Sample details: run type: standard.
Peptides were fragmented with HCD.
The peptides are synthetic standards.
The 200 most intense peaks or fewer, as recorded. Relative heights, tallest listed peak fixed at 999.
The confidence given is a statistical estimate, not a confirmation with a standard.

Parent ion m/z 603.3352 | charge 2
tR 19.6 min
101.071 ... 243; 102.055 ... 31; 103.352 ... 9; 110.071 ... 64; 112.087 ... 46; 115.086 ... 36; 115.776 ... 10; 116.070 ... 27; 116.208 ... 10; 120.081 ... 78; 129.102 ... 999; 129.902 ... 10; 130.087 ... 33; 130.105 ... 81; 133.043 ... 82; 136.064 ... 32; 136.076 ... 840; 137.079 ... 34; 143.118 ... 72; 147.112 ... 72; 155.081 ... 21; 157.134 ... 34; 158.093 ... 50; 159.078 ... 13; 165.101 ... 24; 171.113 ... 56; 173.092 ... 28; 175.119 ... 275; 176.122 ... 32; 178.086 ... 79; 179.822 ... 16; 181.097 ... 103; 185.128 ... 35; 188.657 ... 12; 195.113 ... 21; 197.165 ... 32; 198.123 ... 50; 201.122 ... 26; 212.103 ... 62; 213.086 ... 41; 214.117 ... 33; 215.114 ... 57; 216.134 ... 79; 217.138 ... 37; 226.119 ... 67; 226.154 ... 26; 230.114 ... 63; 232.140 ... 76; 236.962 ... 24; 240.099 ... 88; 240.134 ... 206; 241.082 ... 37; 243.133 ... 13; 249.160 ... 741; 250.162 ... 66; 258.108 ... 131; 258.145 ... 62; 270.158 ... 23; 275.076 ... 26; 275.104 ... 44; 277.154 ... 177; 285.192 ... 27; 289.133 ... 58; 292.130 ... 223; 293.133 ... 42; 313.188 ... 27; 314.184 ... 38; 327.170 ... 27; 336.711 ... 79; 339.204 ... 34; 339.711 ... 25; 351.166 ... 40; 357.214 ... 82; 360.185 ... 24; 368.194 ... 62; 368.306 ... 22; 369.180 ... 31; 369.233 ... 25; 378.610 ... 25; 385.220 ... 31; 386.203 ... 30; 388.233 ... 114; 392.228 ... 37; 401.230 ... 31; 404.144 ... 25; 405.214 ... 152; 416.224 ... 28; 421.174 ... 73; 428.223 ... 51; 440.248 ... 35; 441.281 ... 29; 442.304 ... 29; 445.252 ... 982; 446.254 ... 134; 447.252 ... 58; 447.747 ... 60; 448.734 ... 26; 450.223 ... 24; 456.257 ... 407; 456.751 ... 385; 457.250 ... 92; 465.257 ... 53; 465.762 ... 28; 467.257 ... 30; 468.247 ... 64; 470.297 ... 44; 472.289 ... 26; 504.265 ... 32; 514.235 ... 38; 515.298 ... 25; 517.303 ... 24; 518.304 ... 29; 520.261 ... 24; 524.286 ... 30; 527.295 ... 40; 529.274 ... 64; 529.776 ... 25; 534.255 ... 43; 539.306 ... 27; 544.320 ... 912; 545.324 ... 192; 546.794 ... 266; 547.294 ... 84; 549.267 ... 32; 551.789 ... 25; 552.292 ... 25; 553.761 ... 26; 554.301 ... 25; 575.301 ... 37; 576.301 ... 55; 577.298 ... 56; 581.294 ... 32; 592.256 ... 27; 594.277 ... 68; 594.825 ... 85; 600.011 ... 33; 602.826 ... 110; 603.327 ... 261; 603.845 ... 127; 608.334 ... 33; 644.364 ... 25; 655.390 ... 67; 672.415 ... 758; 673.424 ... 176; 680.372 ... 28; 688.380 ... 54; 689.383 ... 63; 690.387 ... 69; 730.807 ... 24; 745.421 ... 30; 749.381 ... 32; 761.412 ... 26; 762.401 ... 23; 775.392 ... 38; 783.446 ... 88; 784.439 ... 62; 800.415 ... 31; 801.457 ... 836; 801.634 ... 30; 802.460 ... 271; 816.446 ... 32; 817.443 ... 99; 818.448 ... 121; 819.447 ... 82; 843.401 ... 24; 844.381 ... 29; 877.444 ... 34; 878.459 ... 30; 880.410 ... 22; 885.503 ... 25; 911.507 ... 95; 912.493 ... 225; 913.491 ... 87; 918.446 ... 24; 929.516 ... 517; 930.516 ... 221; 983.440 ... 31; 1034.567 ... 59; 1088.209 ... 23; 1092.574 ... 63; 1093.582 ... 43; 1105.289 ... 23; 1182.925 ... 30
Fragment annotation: Imm-Q at 101.071, Imm-E at 102.055, Imm-R-NH3 at 112.087, Imm-Y at 136.076, Imm-Y isotope at 137.079, y1-NH3 at 158.093, y1 at 175.119, y1 isotope at 176.122, VGG internal at 214.117, y2-NH3 at 215.114, QE-CO internal at 230.114, y2 at 232.140, QE-H2O internal at 240.099, EK-H2O internal at 240.134, a2 at 249.160, a2 isotope at 250.162, QE internal at 258.108, EK internal at 258.145, b2 at 277.154, KVG internal at 285.192, YQ internal at 292.130, YQ internal isotope at 293.133, VGGV internal at 313.188, y3-NH3 at 314.184, y7++ at 336.711, EKV-H2O internal at 339.204, EKV internal at 357.214, QEK-H2O internal at 368.194, QEK internal at 386.203, y4 at 388.233, y8-H2O++ at 392.228, y8++ at 401.230, b3 at 405.214, YQE internal at 421.174, y5-NH3 at 428.223, y5 at 445.252, y5 isotope at 446.254, y9-H2O++ at 456.257, y9-NH3++ at 456.751, y9-NH3++ isotope at 457.250, y9++ at 465.257, y9++ isotope at 465.762, y6-NH3 at 527.295, b4 at 534.255, y6 at 544.320, y6 isotope at 545.324, y10++ at 546.794, y10++ isotope at 547.294, YQEK internal at 549.267, parent-NH3++ at 594.825, y7-NH3 at 655.390, y7 at 672.415, y7 isotope at 673.424, b6 at 761.412, y8-H2O at 783.446, y8-NH3 at 784.439, y8 at 801.457, y8 isotope at 802.460, b7 at 818.448, b7 isotope at 819.447, y9-H2O at 911.507, y9-NH3 at 912.493, y9-NH3 isotope at 913.491, y9 at 929.516, y9 isotope at 930.516, y10 at 1092.574, y10 isotope at 1093.582
Candidate: LYQEKVGGVGR, probability 99%
Modified residues: none; Formula: C53H88N16O16; Matched intensity: 68%; Observed mass: 1204.656 Da; Order taken from the database: G8-V9